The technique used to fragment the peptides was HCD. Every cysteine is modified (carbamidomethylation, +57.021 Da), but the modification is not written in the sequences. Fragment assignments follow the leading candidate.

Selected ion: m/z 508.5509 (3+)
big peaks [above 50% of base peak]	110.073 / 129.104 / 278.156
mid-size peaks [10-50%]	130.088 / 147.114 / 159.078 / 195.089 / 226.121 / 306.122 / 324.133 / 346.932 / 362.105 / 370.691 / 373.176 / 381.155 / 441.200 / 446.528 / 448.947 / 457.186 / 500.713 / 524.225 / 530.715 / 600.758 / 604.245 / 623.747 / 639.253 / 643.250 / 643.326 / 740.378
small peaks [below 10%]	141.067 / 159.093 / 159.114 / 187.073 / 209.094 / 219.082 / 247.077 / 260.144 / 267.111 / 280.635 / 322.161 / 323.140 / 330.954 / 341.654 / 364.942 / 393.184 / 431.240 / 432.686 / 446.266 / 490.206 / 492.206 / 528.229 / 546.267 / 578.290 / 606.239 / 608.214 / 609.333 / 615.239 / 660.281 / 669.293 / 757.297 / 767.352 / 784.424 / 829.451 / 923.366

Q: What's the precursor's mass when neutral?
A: Applying (m/z − 1.00728) × 3 yields 1522.631 Da.

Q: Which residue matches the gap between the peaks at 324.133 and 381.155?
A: The interval measures 57.022 and matches glycine (G), residue mass 57.021.

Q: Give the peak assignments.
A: {"y2": 278.156, "y1-H2O": 129.104, "H immonium": 110.073, "y1": 147.114, "y5": 639.253, "b3": 324.133, "y1-NH3": 130.088, "b3-H2O": 306.122, "b6": 643.250, "internal HGFD": 457.186, "y7^2": 441.200, "b11^2": 623.747, "internal DMD": 362.105, "y4": 524.225, "a2": 159.078, "internal HG": 195.089, "b9^2": 500.713, "y11^3": 446.528, "b4": 381.155, "y10^2": 600.758, "internal DM-CO": 219.082, "b5": 528.229, "y3": 393.184, "y2-H2O": 260.144, "y6": 767.352, "y11-H2O^2": 660.281, "y11^2": 669.293, "b7": 757.297, "internal DM": 247.077, "b9-NH3^2": 492.206, "internal EH": 267.111, "b11-NH3^2": 615.239, "y7-NH3^2": 432.686, "y8-NH3^2": 490.206, "b2": 187.073}

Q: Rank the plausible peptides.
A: GEHGFDNKDMDMK
Conf.: 0.99